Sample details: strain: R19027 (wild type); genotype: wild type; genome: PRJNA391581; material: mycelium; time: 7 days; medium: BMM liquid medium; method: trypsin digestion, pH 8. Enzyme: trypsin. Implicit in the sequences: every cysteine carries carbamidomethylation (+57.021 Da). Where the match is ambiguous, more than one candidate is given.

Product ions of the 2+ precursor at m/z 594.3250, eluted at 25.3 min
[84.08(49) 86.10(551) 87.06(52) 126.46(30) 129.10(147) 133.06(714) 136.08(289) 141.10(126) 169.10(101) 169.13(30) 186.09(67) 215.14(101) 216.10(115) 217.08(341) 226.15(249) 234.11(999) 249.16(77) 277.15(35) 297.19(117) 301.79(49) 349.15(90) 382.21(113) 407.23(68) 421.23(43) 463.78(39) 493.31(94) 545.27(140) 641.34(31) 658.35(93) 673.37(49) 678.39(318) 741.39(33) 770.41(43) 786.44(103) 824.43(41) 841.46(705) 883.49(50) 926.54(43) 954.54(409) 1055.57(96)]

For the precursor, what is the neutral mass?
(m/z − 1.00728) × 2 = 1186.635 Da.

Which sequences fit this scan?
#1 APKPVGQYITN, probability 99%

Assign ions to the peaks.
y2 = 234.11; y1 = 133.06; b8 = 841.46; imm L/I = 86.10; b9 = 954.54; y2-17 = 217.08; b7 = 678.39; imm Y = 136.08; int(PK) = 226.15; int(PVGQY) = 545.27; a2 = 141.10; b3 = 297.19; y2-18 = 216.10; int(PVGQ) = 382.21; int(IT) = 215.14; b2 = 169.10; b10 = 1055.57; b5 = 493.31; int(PVGQYI) = 658.35; int(GQY) = 349.15; int(YI-28) = 249.16; int(GQ) = 186.09; imm N = 87.06; imm K-17 = 84.08; b8^2+ = 421.23; b8-17 = 824.43; int(YI) = 277.15

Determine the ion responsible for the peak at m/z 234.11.
mz=234.11; ion=y2; description=the last 2 residues (TN), charge 1+

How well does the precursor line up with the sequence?
The calculated m/z equals 594.3246; accordingly, the error equals +0.7 ppm.

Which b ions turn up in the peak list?
b2, b3, b5, b7, b8, b9 and b10.

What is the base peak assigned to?
Identity of m/z 234.11: y2 - the last 2 residues (TN), charge 1+.